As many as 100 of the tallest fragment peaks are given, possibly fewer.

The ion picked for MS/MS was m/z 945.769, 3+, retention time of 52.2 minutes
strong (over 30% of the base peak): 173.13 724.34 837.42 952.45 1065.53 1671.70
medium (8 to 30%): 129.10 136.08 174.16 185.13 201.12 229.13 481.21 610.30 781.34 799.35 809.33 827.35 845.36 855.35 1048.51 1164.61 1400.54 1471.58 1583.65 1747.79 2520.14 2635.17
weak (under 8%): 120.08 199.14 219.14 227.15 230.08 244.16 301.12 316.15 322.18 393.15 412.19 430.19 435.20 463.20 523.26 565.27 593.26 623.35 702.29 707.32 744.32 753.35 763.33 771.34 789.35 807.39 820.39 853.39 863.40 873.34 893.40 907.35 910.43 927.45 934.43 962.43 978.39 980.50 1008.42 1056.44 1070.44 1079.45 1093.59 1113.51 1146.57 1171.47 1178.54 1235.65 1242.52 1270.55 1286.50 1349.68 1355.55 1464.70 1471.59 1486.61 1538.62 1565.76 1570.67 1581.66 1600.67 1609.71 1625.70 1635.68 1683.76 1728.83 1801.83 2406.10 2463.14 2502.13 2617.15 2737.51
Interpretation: SLDGGYTFEHYTDNAVLDINSSNFR, 0.99
Mods: none; Formula: C124H179N33O44; Intensity explained: 63%; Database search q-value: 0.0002; Precursor neutral mass: 2834.285 Da; Specificity: one end was not made by the enzyme; Residues the ladder does not order: S1-L2, T7-H10, S22-R25
Assignments: 120.08 is immonium F | 136.08 is immonium Y | 173.13 is a(2) | 201.12 is b(2) | 230.08 is internal-DN | 301.12 is internal-DNA | 316.15 is b(3) | 412.19 is b(5)-H2O | 430.19 is b(5) | 523.26 is y(4) | 565.27 is a(6) | 593.26 is b(6) | 610.30 is y(5) | 707.32 is y(6)-NH3 | 724.34 is y(6) | 820.39 is y(7)-NH3 | 827.35 is b(15)-H2O 2+ | 837.42 is y(7) | 934.43 is y(8)-H2O | 952.45 is y(8) | 1048.51 is y(9)-NH3 | 1065.53 is y(9) | 1113.51 is b(20) 2+ | 1146.57 is y(10)-H2O | 1164.61 is y(10) | 1235.65 is y(11) | 1270.55 is b(11) | 1349.68 is y(12) | 1464.70 is y(13) | 1486.61 is b(13) | 1565.76 is y(14) | 1583.65 is b(14)-NH3 | 1600.67 is b(14) | 1671.70 is b(15) | 1728.83 is y(15) | 2406.10 is y(20) | 2463.14 is y(21) | 2502.13 is y(22)-H2O | 2520.14 is y(22) | 2617.15 is y(23)-H2O | 2635.17 is y(23)

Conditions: For digestion, trypsin was used.